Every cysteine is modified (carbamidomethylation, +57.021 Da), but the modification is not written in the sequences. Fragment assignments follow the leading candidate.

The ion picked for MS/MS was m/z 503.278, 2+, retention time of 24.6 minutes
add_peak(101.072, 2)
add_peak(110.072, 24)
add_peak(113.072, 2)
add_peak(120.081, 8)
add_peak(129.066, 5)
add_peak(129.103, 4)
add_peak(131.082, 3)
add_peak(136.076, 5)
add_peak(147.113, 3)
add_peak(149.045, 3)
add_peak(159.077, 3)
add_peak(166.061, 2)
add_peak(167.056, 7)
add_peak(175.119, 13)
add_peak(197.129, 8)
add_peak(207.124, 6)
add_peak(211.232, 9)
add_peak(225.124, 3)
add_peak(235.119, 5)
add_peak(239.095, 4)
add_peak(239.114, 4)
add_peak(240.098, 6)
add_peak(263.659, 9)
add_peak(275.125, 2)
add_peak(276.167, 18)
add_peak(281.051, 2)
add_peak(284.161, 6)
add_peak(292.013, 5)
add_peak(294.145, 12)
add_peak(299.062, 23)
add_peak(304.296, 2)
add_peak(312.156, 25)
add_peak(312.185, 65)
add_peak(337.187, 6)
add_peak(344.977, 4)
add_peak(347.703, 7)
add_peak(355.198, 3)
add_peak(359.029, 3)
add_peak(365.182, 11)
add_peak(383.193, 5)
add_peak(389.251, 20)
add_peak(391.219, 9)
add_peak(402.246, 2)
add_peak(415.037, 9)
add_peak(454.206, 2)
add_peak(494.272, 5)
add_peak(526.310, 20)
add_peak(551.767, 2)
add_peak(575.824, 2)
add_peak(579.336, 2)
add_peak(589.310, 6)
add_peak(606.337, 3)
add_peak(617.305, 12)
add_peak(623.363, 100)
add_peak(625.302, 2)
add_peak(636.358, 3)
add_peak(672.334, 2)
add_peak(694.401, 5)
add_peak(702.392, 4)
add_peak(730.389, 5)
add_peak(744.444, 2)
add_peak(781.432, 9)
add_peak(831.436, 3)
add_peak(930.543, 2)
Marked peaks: imm Q 101.072, imm H 110.072, int(SA-CO) 131.082, int(SA) 159.077, y(1) 175.119, a(2) 197.129, int(PH-CO) 207.124, b(2) 225.124, int(PH) 235.119, y(4)++ 263.659, y(2) 276.167, a(3) 284.161, b(3)-H2O 294.145, b(3) 312.156, y(5)++ 312.185, y(6)++ 347.703, a(4) 355.198, b(4)-H2O 365.182, b(4) 383.193, y(3) 389.251, y(7)++ 391.219, prec-H2O++ 494.272, y(4) 526.310, a(6) 589.310, y(5)-NH3 606.337, b(6) 617.305, y(5) 623.363, y(6) 694.401, a(7) 702.392, b(7) 730.389, y(7) 781.432, b(8) 831.436
Peptide call: [Gln->pyro-Glu]-QLSAPHITR, 0.99
Calculated monoisotopic mass: 1004.5403 Da
Matched intensity: 76%
Cleavages seen: 7 of 8

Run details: Origin (species): Homo sapiens. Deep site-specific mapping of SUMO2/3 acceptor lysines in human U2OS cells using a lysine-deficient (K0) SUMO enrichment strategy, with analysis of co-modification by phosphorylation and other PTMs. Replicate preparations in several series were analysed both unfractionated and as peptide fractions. Conditions of this sample: strain: U2OS; material: cells; method: Q Exactive HF; fraction: F5. Cleavage enzyme: trypsin. Fragmentation used: HCD.